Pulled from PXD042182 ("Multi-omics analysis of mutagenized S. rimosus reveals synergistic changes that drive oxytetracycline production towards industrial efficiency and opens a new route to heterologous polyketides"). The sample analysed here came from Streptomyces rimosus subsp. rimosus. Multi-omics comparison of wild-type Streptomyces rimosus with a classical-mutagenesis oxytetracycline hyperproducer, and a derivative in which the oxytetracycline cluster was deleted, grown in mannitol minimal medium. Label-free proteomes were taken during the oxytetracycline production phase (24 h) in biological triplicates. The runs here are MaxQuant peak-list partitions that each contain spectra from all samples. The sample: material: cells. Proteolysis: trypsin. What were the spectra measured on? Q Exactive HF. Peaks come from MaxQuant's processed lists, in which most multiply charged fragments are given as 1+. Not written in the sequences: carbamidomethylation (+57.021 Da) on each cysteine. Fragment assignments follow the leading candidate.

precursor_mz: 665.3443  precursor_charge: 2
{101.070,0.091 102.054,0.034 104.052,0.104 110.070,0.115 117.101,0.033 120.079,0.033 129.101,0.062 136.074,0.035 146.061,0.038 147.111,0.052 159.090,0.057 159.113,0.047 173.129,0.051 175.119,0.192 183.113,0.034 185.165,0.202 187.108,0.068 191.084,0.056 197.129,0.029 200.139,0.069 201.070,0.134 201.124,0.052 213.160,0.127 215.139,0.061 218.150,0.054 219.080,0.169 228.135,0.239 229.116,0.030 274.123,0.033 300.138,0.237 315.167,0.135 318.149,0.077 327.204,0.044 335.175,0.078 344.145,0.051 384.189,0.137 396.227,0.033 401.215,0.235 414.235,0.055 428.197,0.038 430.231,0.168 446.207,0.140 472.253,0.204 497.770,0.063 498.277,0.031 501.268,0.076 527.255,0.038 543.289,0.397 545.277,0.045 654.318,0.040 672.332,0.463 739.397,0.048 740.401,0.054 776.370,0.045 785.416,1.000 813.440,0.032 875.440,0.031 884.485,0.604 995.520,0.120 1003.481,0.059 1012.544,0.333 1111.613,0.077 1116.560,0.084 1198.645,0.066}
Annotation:
y1 +R: 175.119
y3 +PE: 401.215
y4 +A: 472.253
y5 +A: 543.289
y6 +E: 672.332
y7 +L: 785.416
y8 +V: 884.485
y9 +Q: 1012.544
y10 +V: 1111.613
y11 +S: 1198.645
b2 +MS: 219.080
b3 +V: 318.149
b4 +Q: 446.207
b5 +V: 545.277
y3-NH3: 384.189
y6-H2O: 654.318
y9-NH3: 995.520
y9-H2O²⁺: 497.770
b2-H2O: 201.070
b3-H2O: 300.138
b4-H2O: 428.197
a2: 191.084
internal-SV-CO: 159.113
internal-VL-CO: 185.165
internal-SV: 187.108
internal-VQ-CO: 200.139
internal-VL: 213.160
internal-VQ: 228.135
internal-SVQ: 315.167
internal-VQV: 327.204
internal-SVQV: 414.235
imm Q: 101.070
imm E: 102.054
imm M: 104.052
ID: MSVQVLEAAPER (0.99)
Modified residues: none
Formula: C56H96N16O19S
Calculated mass: 1328.6758 Da
Share of listed intensity explained: 79%
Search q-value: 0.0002
Protein: Proofreading thioesterase EntH (entH, A0ABY3Z9A1)
Position in protein: 37-48
Precursor neutral mass: 1328.674 Da
Order not fixed by the main ion series: P10-E11